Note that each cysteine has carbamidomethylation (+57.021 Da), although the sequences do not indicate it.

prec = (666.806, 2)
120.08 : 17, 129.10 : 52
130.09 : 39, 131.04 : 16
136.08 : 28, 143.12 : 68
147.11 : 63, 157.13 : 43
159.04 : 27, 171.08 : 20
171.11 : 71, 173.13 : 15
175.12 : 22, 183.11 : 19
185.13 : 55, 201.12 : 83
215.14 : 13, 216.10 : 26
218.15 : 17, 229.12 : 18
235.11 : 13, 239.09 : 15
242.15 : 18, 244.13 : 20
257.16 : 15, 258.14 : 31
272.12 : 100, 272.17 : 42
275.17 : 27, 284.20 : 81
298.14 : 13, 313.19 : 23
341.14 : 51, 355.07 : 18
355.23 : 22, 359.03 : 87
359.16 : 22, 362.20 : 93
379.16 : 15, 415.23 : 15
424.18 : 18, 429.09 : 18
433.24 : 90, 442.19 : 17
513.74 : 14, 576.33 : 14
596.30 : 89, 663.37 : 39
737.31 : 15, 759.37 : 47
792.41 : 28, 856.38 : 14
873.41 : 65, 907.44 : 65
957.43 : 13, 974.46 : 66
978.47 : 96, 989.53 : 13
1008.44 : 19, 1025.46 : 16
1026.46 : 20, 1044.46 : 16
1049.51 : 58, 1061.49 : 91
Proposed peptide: (carb)-DISTNYYASQK - strong
Monoisotopic mass: 1331.5994 Da
Bond coverage: 10 of 10
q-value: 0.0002
Protein: Endoplasmin (HSP90B1, P14625)
Order taken from the database: none
Ion assignments: 272.12 (b2), 362.20 (y3), 1061.49 (y9), 433.24 (y4), 596.30 (y5), 201.12 (int. IS), 974.46 (y8), 873.41 (y7), 147.11 (y1), 129.10 (y1-H2O), 341.14 (b3-H2O), 759.37 (y6), 130.09 (y1-NH3), 258.14 (y2-NH3), 136.08 (imm(Y)), 275.17 (y2), 159.04 (b1), 216.10 (int. TN), 359.16 (b3), 244.13 (a2), 183.11 (int. IS-H2O), 442.19 (b4-H2O), 1044.46 (y9-NH3), 131.04 (a1), 415.23 (y4-H2O), 379.16 (int. TNY), 737.31 (b6), 257.16 (y2-H2O), 173.13 (int. IS-CO), 856.38 (y7-NH3), 957.43 (y8-NH3), 235.11 (int. YA)

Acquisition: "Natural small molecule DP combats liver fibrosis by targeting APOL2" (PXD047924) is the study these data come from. This sample is of Homo sapiens origin. Sample details: strain: LX-2; material: hepatic stellate cells (live-cell labeling); comparison: 10 µM DP-PT probe versus no-probe control. The proteins had been digested by trypsin. Mass spectrometer Q Exactive, fragmentation HCD.